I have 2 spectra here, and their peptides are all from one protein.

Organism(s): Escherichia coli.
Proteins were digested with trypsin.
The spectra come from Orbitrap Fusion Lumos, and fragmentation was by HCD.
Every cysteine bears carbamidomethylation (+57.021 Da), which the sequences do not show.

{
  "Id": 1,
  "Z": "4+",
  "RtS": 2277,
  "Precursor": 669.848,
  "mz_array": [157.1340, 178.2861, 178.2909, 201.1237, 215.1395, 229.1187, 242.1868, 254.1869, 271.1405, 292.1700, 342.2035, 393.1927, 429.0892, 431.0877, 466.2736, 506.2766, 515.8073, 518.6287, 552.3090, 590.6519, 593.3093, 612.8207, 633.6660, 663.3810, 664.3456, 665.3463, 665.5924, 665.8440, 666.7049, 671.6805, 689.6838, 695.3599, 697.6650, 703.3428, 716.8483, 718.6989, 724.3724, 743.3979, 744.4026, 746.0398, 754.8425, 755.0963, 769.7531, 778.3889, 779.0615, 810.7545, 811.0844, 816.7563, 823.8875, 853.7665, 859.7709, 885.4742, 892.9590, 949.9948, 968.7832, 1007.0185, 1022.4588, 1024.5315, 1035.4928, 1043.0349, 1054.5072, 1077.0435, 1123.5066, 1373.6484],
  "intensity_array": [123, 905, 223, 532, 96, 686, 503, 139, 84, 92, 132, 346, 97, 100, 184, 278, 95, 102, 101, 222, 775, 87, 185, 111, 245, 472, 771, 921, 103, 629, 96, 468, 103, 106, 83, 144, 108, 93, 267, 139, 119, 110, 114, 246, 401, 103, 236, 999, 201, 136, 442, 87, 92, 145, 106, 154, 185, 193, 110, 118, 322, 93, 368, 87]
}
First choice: VEIVKPQHVICHLTDENASISMR (confidence 99%)
Peaks accounted for: 201.1237 (a2), 215.1395 (LT internal), 229.1187 (b2), 342.2035 (b3), 393.1927 (y3), 466.2736 (b8^2), 506.2766 (y4), 515.8073 (b9^2), 518.6287 (b13^3), 552.3090 (b14^3), 590.6519 (b15^3), 593.3093 (y5), 612.8207 (y21^4), 633.6660 (b16^3), 664.3456 (y6), 665.3463 (parent-18^4), 665.5924 (parent-17^4), 665.8440 (parent-17^4 13C), 671.6805 (b17^3), 695.3599 (b18^3), 703.3428 (y18^3), 724.3724 (b19^3), 746.0398 (y19^3), 778.3889 (y7), 779.0615 (y20^3), 816.7563 (y21^3), 823.8875 (y14^2), 859.7709 (y22^3), 885.4742 (b15^2), 949.9948 (b16^2), 1007.0185 (b17^2), 1022.4588 (y9), 1054.5072 (y18^2), 1077.0435 (b19-18^2), 1123.5066 (y10), 1373.6484 (y12)

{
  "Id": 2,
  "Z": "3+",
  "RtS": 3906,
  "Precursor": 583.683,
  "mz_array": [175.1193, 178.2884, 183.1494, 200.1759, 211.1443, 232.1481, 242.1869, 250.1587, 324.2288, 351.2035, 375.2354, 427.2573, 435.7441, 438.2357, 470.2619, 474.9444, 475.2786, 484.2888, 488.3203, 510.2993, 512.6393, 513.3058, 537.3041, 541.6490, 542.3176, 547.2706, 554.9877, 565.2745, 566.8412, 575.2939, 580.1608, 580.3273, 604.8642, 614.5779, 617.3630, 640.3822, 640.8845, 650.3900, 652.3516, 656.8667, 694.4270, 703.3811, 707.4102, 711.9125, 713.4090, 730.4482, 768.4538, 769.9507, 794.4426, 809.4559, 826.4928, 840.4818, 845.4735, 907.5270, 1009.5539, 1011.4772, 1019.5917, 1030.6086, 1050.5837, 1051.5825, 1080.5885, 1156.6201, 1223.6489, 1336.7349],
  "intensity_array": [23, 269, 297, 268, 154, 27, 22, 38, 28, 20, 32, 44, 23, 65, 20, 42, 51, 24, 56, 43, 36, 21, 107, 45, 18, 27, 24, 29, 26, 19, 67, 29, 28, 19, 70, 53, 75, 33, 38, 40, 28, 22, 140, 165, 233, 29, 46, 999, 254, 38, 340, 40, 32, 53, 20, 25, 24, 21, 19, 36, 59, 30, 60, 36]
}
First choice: PILLRPVDDLELTVR (confidence 99%)
Peaks accounted for: 175.1193 (y1), 183.1494 (a2), 211.1443 (b2), 324.2288 (b3), 375.2354 (y3), 488.3203 (y4), 510.2993 (b9^2), 566.8412 (b10^2), 617.3630 (y5), 656.8667 (y11^2), 713.4090 (y12^2), 730.4482 (y6), 769.9507 (y13^2), 826.4928 (y14^2), 845.4735 (y7), 1019.5917 (b9), 1156.6201 (y10)

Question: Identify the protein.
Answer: DNA-directed RNA polymerase subunit alpha (rpoA, P0A7Z6).

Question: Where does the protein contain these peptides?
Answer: VEIVKPQHVICHLTDENASISMR (121-143), PILLRPVDDLELTVR (251-265).

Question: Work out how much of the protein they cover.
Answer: 12% of the protein: 38 of 329 residues.